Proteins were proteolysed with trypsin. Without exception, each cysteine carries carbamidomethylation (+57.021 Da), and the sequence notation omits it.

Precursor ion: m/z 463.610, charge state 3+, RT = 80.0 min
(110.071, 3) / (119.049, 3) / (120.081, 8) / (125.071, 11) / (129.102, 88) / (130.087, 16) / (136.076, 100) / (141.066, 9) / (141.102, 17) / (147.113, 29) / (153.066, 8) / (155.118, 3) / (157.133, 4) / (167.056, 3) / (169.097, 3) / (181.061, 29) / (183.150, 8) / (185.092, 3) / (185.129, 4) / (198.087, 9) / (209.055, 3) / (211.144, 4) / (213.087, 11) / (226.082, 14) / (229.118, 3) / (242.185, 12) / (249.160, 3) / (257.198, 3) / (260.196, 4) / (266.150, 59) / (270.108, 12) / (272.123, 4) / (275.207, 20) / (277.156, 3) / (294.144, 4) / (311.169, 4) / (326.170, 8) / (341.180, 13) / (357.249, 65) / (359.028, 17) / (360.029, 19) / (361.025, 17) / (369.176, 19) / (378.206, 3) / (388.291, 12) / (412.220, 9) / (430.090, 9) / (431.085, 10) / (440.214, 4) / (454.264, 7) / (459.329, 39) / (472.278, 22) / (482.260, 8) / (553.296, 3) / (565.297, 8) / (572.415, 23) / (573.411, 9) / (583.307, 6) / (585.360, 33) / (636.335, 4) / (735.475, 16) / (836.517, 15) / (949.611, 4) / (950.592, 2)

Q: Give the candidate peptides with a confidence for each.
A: APDGVLTYIALKK, probability 0.99

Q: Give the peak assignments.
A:
| m/z | ion |
|---|---|
| 129.102 | y(1)-H2O |
| 130.087 | y(1)-NH3 |
| 136.076 | imm(Y) |
| 141.102 | a(2) |
| 147.113 | y(1) |
| 169.097 | b(2) |
| 257.198 | y(2)-H2O |
| 270.108 | internal-PDG |
| 272.123 | internal-DGV |
| 275.207 | y(2) |
| 369.176 | internal-PDGV |
| 388.291 | y(3) |
| 412.220 | a(5) |
| 440.214 | b(5) |
| 459.329 | y(4) |
| 482.260 | internal-PDGVL |
| 553.296 | b(6) |
| 572.415 | y(5) |
| 583.307 | internal-PDGVLT |
| 636.335 | b(7)-H2O |
| 735.475 | y(6) |
| 836.517 | y(7) |
| 949.611 | y(8) |

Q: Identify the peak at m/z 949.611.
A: Identity of m/z 949.611: y(8) - the last 8 residues (LTYIALKK), charge 1+.